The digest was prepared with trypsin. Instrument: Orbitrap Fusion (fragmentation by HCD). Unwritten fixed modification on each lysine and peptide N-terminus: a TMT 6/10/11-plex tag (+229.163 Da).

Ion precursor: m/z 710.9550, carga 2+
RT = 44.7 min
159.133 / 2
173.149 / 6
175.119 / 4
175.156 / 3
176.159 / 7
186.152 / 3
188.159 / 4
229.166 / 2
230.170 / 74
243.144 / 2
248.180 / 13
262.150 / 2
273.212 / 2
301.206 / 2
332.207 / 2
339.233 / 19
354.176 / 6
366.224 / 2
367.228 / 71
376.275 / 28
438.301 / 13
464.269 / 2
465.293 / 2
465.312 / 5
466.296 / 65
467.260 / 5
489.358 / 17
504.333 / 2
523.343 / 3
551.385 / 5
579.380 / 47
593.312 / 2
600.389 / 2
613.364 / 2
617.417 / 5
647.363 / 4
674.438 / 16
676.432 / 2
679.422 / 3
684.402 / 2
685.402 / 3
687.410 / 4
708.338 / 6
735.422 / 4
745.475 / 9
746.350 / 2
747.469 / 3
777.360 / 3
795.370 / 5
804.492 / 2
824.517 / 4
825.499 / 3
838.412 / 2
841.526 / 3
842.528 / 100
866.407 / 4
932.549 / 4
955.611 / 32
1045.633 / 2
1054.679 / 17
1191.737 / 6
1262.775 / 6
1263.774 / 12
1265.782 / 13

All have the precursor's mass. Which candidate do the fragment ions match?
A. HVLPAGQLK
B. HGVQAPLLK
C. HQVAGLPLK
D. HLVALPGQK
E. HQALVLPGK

A fits best.

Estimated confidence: 0.99
Assigned peaks:
cleaved tag	230.170
a1	339.233
PAGQ internal	354.176
b1	367.228
y1	376.275
a2	438.301
b2	466.296
PAGQL internal	467.260
y2	489.358
a3	551.385
b3	579.380
y3-NH3	600.389
y3	617.417
y4	674.438
b4	676.432
y5	745.475
b5	747.469
b6	804.492
y6-NH3	825.499
y6	842.528
b7	932.549
y7	955.611
b8	1045.633
y8	1054.679